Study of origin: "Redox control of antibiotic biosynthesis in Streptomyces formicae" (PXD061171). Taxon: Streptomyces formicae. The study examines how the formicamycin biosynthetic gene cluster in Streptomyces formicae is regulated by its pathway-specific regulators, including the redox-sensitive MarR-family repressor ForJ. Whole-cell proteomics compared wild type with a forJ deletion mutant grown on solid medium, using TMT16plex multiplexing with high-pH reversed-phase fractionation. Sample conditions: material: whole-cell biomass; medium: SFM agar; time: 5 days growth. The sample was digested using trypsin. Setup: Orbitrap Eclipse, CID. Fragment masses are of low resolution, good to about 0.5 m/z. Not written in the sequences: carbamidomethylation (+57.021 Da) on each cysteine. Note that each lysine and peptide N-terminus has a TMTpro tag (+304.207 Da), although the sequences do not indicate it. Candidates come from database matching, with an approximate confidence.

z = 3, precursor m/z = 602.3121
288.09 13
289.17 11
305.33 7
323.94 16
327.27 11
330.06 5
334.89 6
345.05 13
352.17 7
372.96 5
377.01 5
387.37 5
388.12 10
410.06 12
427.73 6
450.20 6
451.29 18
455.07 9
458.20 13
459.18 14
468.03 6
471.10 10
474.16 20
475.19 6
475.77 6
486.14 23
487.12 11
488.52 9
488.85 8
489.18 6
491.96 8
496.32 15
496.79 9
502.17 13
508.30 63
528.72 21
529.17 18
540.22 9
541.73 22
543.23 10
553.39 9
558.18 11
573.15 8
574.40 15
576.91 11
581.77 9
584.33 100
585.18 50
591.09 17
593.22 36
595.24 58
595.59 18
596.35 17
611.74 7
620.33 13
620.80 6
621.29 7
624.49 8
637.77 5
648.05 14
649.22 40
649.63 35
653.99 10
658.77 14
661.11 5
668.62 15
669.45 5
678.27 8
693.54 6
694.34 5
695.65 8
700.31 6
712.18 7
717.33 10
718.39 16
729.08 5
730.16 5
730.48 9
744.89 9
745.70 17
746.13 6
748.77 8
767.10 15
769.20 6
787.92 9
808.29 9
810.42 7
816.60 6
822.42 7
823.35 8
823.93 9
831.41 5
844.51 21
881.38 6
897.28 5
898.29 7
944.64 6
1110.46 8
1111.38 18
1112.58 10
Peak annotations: 451.29 y1 +K | 508.30 y2 +G | 595.24 y3 +S | 593.22 y9++ | 620.33 b3 +DAE | 881.38 b6 +FGG | 1111.38 b8 +DD | 649.22 b10++ +VS | 584.33 y9-H2O++ | 1112.58 b8 13C
Proposed peptides:
1. DAEFGGDDVSGK | 99%
Precursor mass error: +0.5 ppm | Explained intensity: 28% | Backbone bonds with an ion: 6 of 11 | Source protein: serine-type D-Ala-D-Ala carboxypeptidase (KY5_3489c, A0A291QAI1)